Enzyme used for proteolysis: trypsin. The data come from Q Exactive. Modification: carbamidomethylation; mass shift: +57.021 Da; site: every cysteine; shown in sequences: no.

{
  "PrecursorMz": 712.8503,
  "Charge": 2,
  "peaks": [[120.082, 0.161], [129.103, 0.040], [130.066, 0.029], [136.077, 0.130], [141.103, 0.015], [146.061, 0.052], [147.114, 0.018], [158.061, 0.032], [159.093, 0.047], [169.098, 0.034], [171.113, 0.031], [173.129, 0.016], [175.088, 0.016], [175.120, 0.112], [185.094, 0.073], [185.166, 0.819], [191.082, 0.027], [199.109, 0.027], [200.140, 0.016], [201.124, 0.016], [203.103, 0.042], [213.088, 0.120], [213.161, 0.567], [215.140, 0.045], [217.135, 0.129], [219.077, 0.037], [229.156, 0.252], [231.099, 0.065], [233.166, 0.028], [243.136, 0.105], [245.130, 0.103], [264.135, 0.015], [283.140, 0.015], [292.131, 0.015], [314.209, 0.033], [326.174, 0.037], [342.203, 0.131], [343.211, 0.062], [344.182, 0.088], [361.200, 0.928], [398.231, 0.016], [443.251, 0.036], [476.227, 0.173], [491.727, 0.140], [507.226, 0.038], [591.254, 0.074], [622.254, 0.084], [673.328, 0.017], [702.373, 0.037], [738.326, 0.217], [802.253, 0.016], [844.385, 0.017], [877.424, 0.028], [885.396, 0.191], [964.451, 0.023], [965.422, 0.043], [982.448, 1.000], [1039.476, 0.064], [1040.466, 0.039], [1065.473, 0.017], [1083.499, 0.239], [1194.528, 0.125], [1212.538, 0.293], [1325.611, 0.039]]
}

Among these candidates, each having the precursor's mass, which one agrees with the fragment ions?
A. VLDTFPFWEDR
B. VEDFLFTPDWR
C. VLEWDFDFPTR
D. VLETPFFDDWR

D, sequence VLETPFFDDWR.

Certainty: near certain, 99%
Explained peaks:
* 120.082 = F immonium
* 159.093 = W immonium
* 171.113 = internal TP-CO
* 175.120 = y1
* 185.166 = a2
* 199.109 = internal TP
* 203.103 = internal ET-CO
* 213.088 = internal ET-H2O
* 213.161 = b2
* 215.140 = internal LE-CO
* 217.135 = internal PF-CO
* 231.099 = internal ET
* 243.136 = internal LE
* 245.130 = internal PF
* 314.209 = a3
* 326.174 = internal LET-H2O
* 342.203 = b3
* 344.182 = internal LET
* 361.200 = y2
* 443.251 = b4
* 476.227 = y3
* 491.727 = y7^2
* 507.226 = internal PFFD
* 591.254 = y4
* 622.254 = internal PFFDD
* 738.326 = y5
* 885.396 = y6
* 965.422 = y7-NH3
* 982.448 = y7
* 1065.473 = y8-H2O
* 1083.499 = y8
* 1194.528 = y9-H2O
* 1212.538 = y9
* 1325.611 = y10